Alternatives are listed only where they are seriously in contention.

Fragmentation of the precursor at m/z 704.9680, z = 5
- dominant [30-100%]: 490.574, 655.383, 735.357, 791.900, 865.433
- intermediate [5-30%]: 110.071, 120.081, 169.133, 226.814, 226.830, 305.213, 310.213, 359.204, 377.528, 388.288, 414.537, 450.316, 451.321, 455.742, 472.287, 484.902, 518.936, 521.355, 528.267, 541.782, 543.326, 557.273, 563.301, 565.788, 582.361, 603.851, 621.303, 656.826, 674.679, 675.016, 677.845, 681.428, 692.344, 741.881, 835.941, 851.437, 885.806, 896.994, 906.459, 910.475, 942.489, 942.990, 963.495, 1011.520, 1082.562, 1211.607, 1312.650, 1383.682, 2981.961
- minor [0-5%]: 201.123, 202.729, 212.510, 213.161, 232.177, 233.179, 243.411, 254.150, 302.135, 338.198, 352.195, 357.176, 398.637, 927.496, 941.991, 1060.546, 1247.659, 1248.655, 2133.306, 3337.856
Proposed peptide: (tmtpro)-NFHEGSHQIDIFPVLVATEATHTEALPSR (prob. 99%)
Modified residues: a TMTpro tag on the N-terminus
Calculated monoisotopic mass: 3519.8071 Da
Error: -1.0 ppm
Explained intensity: 57%
Bonds covered: 18 of 28
Stretches of unproven order: N1-H3, E4-H7, P13-V14, H22-E24, P27-R29
Fragment annotation:
m/z 735.357: b(10)++
m/z 490.574: b(10)+++
m/z 865.433: b(12)++
m/z 791.900: b(11)++
m/z 692.344: y(13)++
m/z 621.303: b(8)++
m/z 110.071: Imm-H
m/z 741.881: y(14)++
m/z 359.204: y(3)
m/z 1011.520: y(9)
m/z 120.081: Imm-F
m/z 910.475: y(8)
m/z 528.267: b(11)+++
m/z 557.273: b(7)++
m/z 656.826: y(12)++
m/z 414.537: b(8)+++
m/z 310.213: int PVL
m/z 677.845: b(9)++
m/z 1082.562: y(10)
m/z 1383.682: y(13)
m/z 541.782: y(10)++
m/z 543.326: y(5)
m/z 1312.650: y(12)
m/z 1211.607: y(11)
m/z 963.495: b(14)++
m/z 472.287: y(4)
m/z 455.742: y(8)++
m/z 305.213: cleaved tag
m/z 302.135: int ATE
m/z 352.195: b(3)++
m/z 357.176: int QID
m/z 213.161: int VL

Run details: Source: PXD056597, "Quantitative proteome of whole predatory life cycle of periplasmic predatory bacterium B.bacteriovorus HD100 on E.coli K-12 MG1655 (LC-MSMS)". Sample origin: Bdellovibrio bacteriovorus HD100. Sample conditions: strain: HD100 and K-12 MG1655; material: cell pellet; genotype: wild type; medium: Ca/HEPES buffer. Proteolysis: trypsin. The data come from Orbitrap Fusion Lumos.